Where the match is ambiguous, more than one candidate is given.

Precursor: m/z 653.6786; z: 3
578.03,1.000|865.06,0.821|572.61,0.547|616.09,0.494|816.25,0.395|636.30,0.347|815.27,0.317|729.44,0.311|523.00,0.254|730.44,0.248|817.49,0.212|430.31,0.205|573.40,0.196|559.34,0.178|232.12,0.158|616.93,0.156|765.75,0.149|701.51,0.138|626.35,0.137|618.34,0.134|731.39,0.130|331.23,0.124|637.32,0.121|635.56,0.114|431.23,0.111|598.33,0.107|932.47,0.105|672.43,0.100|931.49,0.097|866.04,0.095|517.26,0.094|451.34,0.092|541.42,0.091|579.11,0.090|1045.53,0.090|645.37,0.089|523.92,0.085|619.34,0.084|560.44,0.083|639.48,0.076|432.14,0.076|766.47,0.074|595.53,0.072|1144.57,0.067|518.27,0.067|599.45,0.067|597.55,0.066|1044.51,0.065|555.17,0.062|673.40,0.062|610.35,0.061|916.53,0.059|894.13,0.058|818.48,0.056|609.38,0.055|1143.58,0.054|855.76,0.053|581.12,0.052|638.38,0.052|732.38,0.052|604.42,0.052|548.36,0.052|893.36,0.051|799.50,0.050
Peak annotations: 331.23 -> y3, 430.31 -> y4, 559.34 -> y5, 672.43 -> y6, 729.44 -> y7, 517.26 -> b5, 618.34 -> b6, 931.49 -> b9, 1044.51 -> b10, 523.00 -> b10 2+, 1143.58 -> b11, 572.61 -> b11 2+, 616.09 -> b12 2+, 765.75 -> b15 2+, 815.27 -> b16 2+, 541.42 -> y5-H2O, 799.50 -> y8-NH3, 635.56 -> b13-H2O 2+, 232.12 -> y2 or b2, 560.44 -> y5 isotope
Interpretation: AC(+57.02)ADVTLAELVSGLEVVGR, probability 99%
Elemental formula: C83H143N23O29S | Calculated monoisotopic mass: 1958.0143 Da | Precursor error: -0.2 ppm | Source protein: Guanine nucleotide-binding protein G(I)/G(S)/G(T) subunit beta-3 (GNB3, P16520) | Taxon: Homo sapiens | Measured neutral mass: 1958.014 Da | Order not shown by the fragments: A1-V5, L7-E9, V17-R19

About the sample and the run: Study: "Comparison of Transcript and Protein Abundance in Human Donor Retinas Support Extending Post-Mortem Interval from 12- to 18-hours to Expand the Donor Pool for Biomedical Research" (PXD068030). The specimen is from Homo sapiens. Experimental condition: material: retina (macular punch inferior to fovea); mixed in multiplex: post-mortem interval 12 h and 18 h, 7 donors; fraction: high pH fraction 22% acetonitrile. The proteins underwent trypsin digestion. Acquisition: CID on Orbitrap Eclipse. MS2 resolution: low (0.5 m/z tolerance).